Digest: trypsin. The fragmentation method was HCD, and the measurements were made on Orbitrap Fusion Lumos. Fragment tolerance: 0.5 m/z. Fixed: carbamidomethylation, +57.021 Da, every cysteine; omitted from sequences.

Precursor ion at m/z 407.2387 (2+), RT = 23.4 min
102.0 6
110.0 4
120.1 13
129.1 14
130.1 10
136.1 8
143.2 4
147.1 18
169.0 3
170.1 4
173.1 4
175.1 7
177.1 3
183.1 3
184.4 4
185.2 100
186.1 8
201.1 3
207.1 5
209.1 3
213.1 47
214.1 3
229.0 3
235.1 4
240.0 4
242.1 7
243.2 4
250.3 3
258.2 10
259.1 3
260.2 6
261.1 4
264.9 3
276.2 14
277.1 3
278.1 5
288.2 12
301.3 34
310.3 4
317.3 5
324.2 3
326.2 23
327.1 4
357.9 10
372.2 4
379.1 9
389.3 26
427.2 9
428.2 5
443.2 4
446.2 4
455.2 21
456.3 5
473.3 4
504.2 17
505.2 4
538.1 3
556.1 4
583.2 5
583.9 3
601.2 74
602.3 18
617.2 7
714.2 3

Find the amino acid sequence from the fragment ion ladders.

In neutral form, the 2+ precursor at m/z 407.2387 has a mass of 812.463 Da.

y-ion ladder, read starting at the C-terminus, from H2O plus a proton (19.018):
y1 147.1: +128.1 = K/Q
y2 276.2: +129.1 = E
y3 389.3: +113.1 = L/I
y4 504.2: +114.9 = D
y5 601.2: +97.0 = P
Final y -> MH+: 212.3 = a gap that could be D + P, or L/I + V

b ladder (N-terminus first), start = proton (1.007):
b2 213.1: +212.1 = a gap that could be D + P, or L/I + V
b3 310.3: +97.2 = P

Together the steps give <212.1>PDLE(K/Q), with each open stretch written as its mass. L stands for leucine or isoleucine, which have the same mass.

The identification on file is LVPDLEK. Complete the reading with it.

Gap 212.1 -> LV (212.152)
Calculated mass 812.464 Da; observed 812.463 Da.

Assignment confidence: 0.98
Annotated peaks: 129.1 -> y1-H2O, 147.1 -> y1, 185.2 -> a2, 213.1 -> b2, 258.2 -> y2-H2O, 276.2 -> y2, 301.3 -> y5^2, 310.3 -> b3, 372.2 -> y3-NH3, 389.3 -> y3, 504.2 -> y4, 505.2 -> y4 13C, 601.2 -> y5, 602.3 -> y5 13C